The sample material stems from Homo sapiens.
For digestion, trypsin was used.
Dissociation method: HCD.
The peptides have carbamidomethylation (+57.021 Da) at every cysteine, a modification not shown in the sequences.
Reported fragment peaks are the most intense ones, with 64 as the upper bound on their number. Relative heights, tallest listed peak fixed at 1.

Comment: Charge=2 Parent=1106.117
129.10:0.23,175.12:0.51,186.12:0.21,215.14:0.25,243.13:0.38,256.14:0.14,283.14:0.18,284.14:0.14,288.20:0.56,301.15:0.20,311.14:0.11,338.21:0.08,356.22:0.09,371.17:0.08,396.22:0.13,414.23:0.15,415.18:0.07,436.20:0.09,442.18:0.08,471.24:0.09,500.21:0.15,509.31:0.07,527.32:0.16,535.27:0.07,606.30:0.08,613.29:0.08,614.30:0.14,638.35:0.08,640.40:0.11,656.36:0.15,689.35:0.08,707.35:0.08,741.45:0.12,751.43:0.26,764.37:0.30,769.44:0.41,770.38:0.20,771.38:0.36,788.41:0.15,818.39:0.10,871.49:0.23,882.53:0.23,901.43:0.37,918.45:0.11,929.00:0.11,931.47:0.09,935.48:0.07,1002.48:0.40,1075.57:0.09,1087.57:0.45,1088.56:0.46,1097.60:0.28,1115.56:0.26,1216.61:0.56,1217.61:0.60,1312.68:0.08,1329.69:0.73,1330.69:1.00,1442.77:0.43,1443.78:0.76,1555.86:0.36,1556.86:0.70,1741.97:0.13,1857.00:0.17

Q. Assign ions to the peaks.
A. 175.12 -> y_1 +R; 436.20 -> y_3 +CT; 535.27 -> y_4 +V; 606.30 -> y_5 +A; 707.35 -> y_6 +T; 764.37 -> y_7 +G; 901.43 -> y_8 +H; 1002.48 -> y_9 +T; 1115.56 -> y_10 +L; 1216.61 -> y_11 +T; 1329.69 -> y_12 +L; 1442.77 -> y_13 +I; 1555.86 -> y_14 +L; 243.13 -> b_2 +EL; 356.22 -> b_3 +I; 471.24 -> b_4 +D; 656.36 -> b_6 +GK; 769.44 -> b_7 +L; 882.53 -> b_8 +I; 338.21 -> b_3-H2O; 638.35 -> b_6-H2O; 751.43 -> b_7-H2O; 215.14 -> a_2; 741.45 -> a_7; 1097.60 -> p-NH3++; 186.12 -> int. GK; 301.15 -> int. DGK; 414.23 -> int. IDGK; 1217.61 -> y_11 13C; 1330.69 -> y_12 13C

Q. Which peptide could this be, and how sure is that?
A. ELIDGKLILTLTHGTAVCTR [0.99]